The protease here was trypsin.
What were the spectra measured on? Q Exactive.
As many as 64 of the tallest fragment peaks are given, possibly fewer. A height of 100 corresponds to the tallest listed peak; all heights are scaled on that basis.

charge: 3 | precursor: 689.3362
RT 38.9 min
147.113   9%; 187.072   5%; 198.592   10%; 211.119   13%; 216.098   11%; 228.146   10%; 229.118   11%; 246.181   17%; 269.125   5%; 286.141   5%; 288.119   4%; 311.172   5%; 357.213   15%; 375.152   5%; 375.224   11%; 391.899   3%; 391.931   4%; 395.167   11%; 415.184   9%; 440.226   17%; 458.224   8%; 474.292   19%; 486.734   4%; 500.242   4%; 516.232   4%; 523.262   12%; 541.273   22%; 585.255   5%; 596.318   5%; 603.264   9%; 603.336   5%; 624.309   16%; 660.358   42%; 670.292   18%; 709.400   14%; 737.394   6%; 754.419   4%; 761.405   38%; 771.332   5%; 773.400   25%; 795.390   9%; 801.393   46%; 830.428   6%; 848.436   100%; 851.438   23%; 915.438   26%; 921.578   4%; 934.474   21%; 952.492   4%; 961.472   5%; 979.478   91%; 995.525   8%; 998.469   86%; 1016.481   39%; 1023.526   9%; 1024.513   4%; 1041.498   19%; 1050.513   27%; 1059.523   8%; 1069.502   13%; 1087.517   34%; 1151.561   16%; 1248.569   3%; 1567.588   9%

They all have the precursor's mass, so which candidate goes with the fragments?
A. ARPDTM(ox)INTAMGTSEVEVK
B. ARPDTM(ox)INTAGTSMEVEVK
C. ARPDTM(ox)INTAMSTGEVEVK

Answer C: ARPDTM(ox)INTAMSTGEVEVK.

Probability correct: 99%
Interpreted peaks: 848.436 = y8, 979.478 = y9, 998.469 = b9-H2O, 801.393 = b7, 660.358 = y6, 1016.481 = b9, 761.405 = y7, 1087.517 = b10, 1050.513 = y10, 915.438 = b8, 773.400 = a7, 851.438 = b8-CH4SO, 541.273 = b5, 474.292 = y4, 670.292 = b6-H2O, 440.226 = b4, 246.181 = y2, 624.309 = b6-CH4SO, 1151.561 = y11, 357.213 = y3-H2O, 211.119 = b2-NH3, 1069.502 = b10-H2O, 523.262 = b5-H2O, 229.118 = int(EV), 216.098 = int(NT), 375.224 = y3, 228.146 = b2, 1023.526 = b10-CH4SO, 415.184 = int(GEVE), 147.113 = y1, 1059.523 = a10, 458.224 = b8^2+, 737.394 = b7-CH4SO, 830.428 = y8-H2O, 375.152 = int(STGE), 187.072 = int(GE), 961.472 = y9-H2O, 603.336 = y5, 286.141 = int(GEV), 288.119 = int(TGE), 1248.569 = y12-NH3